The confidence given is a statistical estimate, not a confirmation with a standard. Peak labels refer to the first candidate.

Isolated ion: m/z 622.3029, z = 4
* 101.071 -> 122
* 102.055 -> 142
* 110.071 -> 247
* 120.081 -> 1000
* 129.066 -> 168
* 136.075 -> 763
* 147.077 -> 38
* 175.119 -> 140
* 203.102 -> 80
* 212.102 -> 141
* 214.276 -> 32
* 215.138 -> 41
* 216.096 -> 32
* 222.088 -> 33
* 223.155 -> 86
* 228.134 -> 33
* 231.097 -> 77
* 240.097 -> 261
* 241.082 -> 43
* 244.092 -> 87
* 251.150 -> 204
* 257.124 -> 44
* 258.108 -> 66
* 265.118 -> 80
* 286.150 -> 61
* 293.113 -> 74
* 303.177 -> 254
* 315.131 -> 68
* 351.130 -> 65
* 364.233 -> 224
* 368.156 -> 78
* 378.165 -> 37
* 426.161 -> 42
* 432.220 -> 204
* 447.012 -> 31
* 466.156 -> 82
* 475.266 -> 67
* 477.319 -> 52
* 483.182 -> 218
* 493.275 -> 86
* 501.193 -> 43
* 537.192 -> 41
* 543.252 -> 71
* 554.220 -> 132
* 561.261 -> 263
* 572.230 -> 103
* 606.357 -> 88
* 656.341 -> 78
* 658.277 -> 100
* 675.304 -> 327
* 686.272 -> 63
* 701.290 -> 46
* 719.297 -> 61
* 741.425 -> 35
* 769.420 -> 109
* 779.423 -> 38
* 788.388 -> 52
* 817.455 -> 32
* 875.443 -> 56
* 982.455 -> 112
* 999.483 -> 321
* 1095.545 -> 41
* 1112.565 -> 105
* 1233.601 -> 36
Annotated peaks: 175.119 y1+ +R, 303.177 y2+ +Q, 432.220 y3+ +E, 561.261 y4+ +E, 675.304 y5+ +N, 788.388 y6+ +L, 999.483 y8+ +PN, 1112.565 y9+ +L, 258.108 b2+ +EQ, 501.193 b4+ +QN[Deamidated], 572.230 b5+ +A, 719.297 b6+ +F, 286.150 y2-NH3+, 543.252 y4-H2O+, 658.277 y5-NH3+, 982.455 y8-NH3+, 1095.545 y9-NH3+, 875.443 y14-H2O++, 240.097 b2-H2O+, 241.082 b2-NH3+, 368.156 b3-H2O+, 483.182 b4-H2O+, 554.220 b5-H2O+, 701.290 b6-H2O+, 102.055 a1+, 212.102 int(PN), 216.096 int(QN[Deamidated]-CO), 223.155 int(LH-CO), 228.134 int(NL), 244.092 int(QN[Deamidated]), 251.150 int(LH), 257.124 int(QQ), 265.118 int(YE-CO), 293.113 int(YE), 315.131 int(QN[Deamidated]A), 364.233 int(ILH), 477.319 int(ILHL), 493.275 int(EILH), 101.071 Imm-Q, 110.071 Imm-H, 120.081 Imm-F, 136.075 Imm-Y
Peptide: EQQN[Deamidated]AFYEILHLPNLNEEQR, 0.95
Elemental formula: C109H164N30O37 | Theoretical neutral mass: 2485.1874 Da | Precursor mass error: -2.0 ppm | Explained intensity: 83% | From protein: Immunoglobulin G-binding protein A (spa, P38507) | Organism: Staphylococcus aureus | Observed mass: 2485.182 Da

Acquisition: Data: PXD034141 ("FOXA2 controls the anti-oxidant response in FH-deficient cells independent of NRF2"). Taxon: Mus musculus. The sample: strain: Fh1fl/fl cell line; material: cells; genotype: wild type (Fh1 floxed); time: 48 hours culture; extract: RIME immunoprecipitation, on-bead tryptic digest. Proteins were subjected to digestion with trypsin. Spectra were acquired by HCD fragmentation; the instrument was Q Exactive HF.